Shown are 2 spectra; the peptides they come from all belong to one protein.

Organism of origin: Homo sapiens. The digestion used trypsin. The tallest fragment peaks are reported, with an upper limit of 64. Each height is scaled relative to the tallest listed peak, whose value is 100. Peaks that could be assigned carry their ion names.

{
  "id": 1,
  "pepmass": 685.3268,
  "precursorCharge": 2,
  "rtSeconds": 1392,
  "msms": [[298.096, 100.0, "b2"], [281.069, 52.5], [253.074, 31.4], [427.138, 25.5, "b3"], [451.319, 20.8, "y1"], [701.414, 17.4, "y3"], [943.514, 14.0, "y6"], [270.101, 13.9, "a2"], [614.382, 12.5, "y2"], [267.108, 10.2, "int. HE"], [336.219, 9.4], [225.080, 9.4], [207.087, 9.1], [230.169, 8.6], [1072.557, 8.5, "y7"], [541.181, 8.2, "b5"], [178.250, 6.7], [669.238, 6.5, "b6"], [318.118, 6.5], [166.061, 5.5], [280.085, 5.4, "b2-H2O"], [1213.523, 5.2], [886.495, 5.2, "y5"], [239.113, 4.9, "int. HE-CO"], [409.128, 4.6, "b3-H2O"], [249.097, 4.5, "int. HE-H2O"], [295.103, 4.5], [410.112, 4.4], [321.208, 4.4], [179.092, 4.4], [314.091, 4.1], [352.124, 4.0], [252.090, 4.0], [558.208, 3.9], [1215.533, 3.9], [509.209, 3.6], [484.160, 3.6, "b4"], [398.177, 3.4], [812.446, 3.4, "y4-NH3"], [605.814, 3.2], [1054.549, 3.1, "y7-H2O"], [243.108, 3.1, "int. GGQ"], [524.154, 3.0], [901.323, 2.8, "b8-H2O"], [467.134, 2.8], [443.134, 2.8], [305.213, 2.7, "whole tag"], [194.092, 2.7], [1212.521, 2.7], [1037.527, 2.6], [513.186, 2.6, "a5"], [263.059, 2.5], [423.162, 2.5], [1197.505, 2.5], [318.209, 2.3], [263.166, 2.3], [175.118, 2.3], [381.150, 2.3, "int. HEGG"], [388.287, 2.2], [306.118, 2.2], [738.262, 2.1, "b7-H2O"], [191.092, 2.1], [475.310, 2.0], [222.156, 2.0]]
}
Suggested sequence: C[+57.0215]HEGGQSYK[+304.2071] [99%]

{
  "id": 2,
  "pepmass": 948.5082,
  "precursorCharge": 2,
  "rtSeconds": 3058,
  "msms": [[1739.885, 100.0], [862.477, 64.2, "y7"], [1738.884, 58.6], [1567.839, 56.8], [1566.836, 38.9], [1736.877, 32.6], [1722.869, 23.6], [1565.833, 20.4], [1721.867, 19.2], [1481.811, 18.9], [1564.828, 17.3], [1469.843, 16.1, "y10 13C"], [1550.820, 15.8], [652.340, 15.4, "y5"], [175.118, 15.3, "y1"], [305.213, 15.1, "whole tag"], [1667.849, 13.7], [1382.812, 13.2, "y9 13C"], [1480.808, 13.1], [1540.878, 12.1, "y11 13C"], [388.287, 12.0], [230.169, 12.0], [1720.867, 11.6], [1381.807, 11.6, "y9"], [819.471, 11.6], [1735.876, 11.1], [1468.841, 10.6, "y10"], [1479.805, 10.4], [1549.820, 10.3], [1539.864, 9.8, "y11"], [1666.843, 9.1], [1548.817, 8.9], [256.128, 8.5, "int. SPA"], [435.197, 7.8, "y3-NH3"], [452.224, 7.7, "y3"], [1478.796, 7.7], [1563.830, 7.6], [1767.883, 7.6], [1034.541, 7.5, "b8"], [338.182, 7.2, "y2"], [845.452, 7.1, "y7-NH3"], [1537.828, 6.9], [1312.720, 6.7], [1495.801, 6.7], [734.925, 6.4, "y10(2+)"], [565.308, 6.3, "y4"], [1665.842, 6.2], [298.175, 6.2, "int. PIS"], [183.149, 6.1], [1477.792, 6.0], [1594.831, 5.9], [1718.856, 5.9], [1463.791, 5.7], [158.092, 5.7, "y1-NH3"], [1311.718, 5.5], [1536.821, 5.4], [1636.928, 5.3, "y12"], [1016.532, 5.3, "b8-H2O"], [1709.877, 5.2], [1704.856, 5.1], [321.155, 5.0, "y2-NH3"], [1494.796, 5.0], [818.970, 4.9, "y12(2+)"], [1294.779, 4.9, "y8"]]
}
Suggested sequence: GDSPASSK[+304.2071]PISINYR [99%]

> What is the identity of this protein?
Fibronectin (FN1, P02751).